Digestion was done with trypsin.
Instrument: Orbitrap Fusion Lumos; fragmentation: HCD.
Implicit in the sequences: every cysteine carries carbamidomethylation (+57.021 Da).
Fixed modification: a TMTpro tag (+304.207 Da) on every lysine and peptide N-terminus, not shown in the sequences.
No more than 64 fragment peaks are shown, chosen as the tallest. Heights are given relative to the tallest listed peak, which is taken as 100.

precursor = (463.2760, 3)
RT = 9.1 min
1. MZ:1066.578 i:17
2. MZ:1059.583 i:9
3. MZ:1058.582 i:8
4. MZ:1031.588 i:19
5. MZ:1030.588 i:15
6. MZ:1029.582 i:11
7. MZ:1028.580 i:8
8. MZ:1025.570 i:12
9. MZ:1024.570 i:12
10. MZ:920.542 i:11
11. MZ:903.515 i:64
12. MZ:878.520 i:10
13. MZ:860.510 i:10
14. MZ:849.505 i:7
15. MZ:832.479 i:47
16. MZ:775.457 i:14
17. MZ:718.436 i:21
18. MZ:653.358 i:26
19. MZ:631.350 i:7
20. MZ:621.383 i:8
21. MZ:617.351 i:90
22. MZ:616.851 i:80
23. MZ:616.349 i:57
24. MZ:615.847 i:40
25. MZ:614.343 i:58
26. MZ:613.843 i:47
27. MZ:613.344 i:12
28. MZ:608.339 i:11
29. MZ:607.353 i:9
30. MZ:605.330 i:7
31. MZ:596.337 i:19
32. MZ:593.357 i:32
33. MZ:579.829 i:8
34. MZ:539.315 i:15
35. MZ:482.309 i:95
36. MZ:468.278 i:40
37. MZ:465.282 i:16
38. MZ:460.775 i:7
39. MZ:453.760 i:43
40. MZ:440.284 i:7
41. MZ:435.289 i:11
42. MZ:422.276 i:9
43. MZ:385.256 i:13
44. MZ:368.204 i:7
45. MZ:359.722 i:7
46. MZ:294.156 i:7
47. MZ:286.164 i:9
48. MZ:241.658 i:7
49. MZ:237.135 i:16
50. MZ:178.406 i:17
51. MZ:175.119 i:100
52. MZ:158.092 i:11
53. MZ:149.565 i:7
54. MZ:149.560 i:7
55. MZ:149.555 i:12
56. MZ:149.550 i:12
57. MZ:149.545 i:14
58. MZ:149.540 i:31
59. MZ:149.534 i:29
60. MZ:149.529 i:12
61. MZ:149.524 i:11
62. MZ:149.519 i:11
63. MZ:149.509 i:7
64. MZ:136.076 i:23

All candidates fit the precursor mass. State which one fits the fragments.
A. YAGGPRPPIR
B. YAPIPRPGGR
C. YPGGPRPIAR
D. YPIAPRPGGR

The answer is A.

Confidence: 0.99
Ions assigned: 175.12 (y1); 482.31 (y4); 903.52 (y9-NH3); 832.48 (y8-NH3); 453.76 (b6²⁺); 468.28 (b1); 653.36 (b4); 136.08 (imm(Y)); 718.44 (y6-NH3); 596.34 (b3); 465.28 (y4-NH3); 539.32 (b2); 775.46 (y7-NH3); 385.26 (y3); 920.54 (y9); 158.09 (y1-NH3); 607.35 (b9²⁺); 621.38 (y5-NH3); 241.66 (y4²⁺); 460.78 (y9²⁺); 849.51 (y8); 368.20 (internal GGPR); 440.28 (a1); 359.72 (y6-NH3²⁺)